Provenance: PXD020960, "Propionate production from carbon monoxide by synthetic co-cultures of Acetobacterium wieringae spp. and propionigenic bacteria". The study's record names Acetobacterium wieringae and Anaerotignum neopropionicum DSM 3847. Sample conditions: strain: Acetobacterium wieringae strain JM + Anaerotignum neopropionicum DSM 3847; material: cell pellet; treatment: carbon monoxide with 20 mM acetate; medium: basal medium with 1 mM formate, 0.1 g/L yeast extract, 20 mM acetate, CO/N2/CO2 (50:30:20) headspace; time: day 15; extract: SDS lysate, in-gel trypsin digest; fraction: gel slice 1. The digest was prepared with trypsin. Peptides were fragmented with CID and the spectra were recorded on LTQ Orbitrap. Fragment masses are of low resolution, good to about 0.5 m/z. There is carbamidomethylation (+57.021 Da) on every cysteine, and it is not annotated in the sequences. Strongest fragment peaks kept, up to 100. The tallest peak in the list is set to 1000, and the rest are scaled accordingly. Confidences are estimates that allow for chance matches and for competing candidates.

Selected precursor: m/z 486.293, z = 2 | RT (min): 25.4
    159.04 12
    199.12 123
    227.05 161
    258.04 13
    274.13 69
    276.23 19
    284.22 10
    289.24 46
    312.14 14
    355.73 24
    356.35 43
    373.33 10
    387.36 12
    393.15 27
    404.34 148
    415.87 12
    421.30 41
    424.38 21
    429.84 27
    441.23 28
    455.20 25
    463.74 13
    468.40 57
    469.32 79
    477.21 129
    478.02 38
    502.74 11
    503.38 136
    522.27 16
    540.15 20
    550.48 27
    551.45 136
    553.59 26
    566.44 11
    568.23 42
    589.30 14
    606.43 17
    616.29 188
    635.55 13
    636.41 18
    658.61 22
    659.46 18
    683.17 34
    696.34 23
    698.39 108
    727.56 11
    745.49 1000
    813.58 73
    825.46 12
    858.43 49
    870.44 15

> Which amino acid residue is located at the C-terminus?
The residue is lysine (K).

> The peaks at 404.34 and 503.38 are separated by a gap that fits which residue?
The gap comes to 99.04. The residue that fits is valine (V), residue mass 99.07.

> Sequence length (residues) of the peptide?
Residues: 8.

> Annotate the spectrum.
745.49 = y6 | 616.29 = y5 | 227.05 = b2 | 404.34 = y3 | 503.38 = y4 | 477.21 = precursor-H2O(2+) | 199.12 = a2 | 469.32 = b4 | 858.43 = y7 | 356.35 = b3 | 568.23 = b5 | 441.23 = a4 | 550.48 = b5-H2O | 429.84 = y7(2+) | 696.34 = b6

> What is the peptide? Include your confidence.
ILEIVQEK (99%)

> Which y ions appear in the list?
y3, y4, y5, y6 and y7.

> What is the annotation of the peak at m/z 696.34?
mz=696.34; ion=b6; description=the first 6 residues (ILEIVQ), charge 1+

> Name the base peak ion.
The identity of the m/z 745.49 peak is y6: the last 6 residues (EIVQEK), charge 1+.